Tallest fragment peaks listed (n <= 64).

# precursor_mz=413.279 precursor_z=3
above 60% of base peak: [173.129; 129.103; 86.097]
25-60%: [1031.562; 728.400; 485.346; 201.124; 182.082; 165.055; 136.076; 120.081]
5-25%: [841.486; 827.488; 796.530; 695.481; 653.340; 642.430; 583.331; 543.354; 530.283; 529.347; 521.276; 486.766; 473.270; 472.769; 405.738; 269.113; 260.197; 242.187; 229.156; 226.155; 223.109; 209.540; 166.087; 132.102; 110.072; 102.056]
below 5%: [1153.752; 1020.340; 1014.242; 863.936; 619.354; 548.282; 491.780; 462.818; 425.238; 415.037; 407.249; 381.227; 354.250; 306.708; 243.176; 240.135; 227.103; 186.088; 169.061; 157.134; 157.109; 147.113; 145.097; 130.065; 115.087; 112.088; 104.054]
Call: SILKTPLPKKI (prob. 0.99)
Formula: C59H108N14O14
Bonds covered: 7 of 10
Protein match: U2 snRNP-associated SURP motif-containing protein (U2SURP, O15042)
Protein positions: 582-592
Species: Homo sapiens
Peak identities:
86.097 L/I immonium
173.129 a2
485.346 y4
201.124 b2
132.102 y1
260.197 y2
543.354 b5
242.187 y2-H2O
796.530 y7
695.481 y6
243.176 y4++
354.250 internal PKK
462.818 y8++

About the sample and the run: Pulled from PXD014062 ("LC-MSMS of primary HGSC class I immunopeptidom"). The sample originates from Homo sapiens. Sample conditions: material: ovarian tumor tissue; clinical group: high-grade serous ovarian carcinoma; extract: MHC class I immunoprecipitated peptides (W6/32). Protease digestion: not performed. For these measurements the instrument was Q Exactive HF.